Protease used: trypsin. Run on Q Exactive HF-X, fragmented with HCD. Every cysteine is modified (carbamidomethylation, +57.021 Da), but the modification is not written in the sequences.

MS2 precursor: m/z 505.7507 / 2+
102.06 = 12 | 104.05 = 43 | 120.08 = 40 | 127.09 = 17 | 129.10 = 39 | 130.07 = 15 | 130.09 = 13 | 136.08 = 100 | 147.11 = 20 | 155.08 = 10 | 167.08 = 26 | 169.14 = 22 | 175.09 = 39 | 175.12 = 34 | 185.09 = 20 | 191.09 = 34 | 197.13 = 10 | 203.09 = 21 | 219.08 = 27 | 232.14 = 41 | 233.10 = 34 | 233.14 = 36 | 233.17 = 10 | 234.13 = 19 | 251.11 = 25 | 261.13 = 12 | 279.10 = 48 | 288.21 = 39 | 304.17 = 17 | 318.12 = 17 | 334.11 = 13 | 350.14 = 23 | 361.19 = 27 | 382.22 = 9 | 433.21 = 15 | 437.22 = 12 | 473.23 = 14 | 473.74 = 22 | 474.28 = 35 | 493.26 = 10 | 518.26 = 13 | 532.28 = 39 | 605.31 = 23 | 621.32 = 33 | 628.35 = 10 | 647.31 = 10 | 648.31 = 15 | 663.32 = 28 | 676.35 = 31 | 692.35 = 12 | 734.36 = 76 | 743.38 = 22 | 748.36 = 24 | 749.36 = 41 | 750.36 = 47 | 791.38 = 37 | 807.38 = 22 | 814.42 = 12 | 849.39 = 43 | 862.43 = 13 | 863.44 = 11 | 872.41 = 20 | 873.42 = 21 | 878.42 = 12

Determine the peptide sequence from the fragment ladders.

A precursor at m/z 505.7507 with charge 2+ means a neutral mass of 1009.487 Da.

y ions read from the C-terminal end; the starting point is water plus a proton (19.018):
y1 175.12: +156.10 = R
y2 232.14: +57.02 = G
y4 493.26: +261.12 = perhaps F + N (order unknown)
y5 621.32: +128.06 = Q
y6 750.36: +129.04 = E
y7 863.44: +113.08 = L/I
Mass difference, last y ion to MH+: 147.05 = M(+15.99)

Reading, N- to C-terminus: M(ox)LEQ[gap 261.12]GR (unresolved stretches are given as masses). I and L are not distinguished.

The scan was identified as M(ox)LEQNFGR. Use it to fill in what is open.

Gap 261.12 -> NF (261.111)
Total: 1009.465 Da calculated, 1009.487 Da from the precursor.

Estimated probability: 90%
Explained peaks:
102.06  Imm-E
104.05  Imm-M
120.08  Imm-F
175.12  y1+
197.13  b2-CH4SO+
232.14  y2+
233.14  a2+
261.13  b2+
493.26  y4+
621.32  y5+
750.36  y6+
863.44  y7+
Likely also present: YDAMVEER, charge 2, m/z 506.73; its peaks: b2+ 279.10, y2+ 304.17, b3+ 350.14, y3+ 433.21, y4+ 532.28, y5+ 663.32, y6+ 734.36, y7+ 849.39